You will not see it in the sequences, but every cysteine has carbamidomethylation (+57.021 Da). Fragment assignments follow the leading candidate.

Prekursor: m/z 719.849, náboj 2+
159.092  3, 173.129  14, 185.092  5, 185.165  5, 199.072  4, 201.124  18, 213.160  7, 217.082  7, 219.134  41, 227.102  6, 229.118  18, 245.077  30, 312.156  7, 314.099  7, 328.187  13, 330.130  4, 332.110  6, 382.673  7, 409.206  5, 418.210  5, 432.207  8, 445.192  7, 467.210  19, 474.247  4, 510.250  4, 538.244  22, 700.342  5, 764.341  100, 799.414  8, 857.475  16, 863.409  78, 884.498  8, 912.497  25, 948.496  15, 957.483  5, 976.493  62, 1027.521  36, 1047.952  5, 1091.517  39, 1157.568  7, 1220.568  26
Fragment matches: y2 at 219.134 | b3 at 467.210 | b4 at 538.244 | b6 at 764.341 | b6^2 at 382.673 | b7 at 863.409 | b7^2 at 432.207 | b8 at 976.493 | b9 at 1091.517 | b10 at 1220.568 | y2-H2O at 201.124 | y4-H2O at 445.192 | b4-CH4SO at 474.247 | b6-CH4SO at 700.342 | b7-CH4SO at 799.414 | b8-CH4SO at 912.497 | b9-CH4SO at 1027.521 | a4 at 510.250 | a8 at 948.496 | int(VL-CO) at 185.165 | int(ES-H2O) at 199.072 | int(VL) at 213.160 | int(ES) at 217.082 | int(PE) at 227.102 | int(EV) at 229.118 | int(DE) at 245.077 | int(DES-H2O) at 314.099 | int(VLD) at 328.187 | int(DES) at 332.110
Best candidate: RYM(+15.99)APEVLDESL
Match confidence: 99%
Lower-ranked matches: none
Modifications: oxidation on M3; Monoisotopic mass: 1437.6810 Da; Bond coverage: 7 of 11; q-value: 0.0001; Taxon: Mus musculus

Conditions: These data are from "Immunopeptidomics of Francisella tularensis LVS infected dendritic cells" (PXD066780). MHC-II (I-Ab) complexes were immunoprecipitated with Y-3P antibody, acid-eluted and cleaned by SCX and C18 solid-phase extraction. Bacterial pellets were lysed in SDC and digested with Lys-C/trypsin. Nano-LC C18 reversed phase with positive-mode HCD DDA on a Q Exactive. The peptides were analyzed without enzymatic digestion. The mass spectrometer used for acquisition was Q Exactive.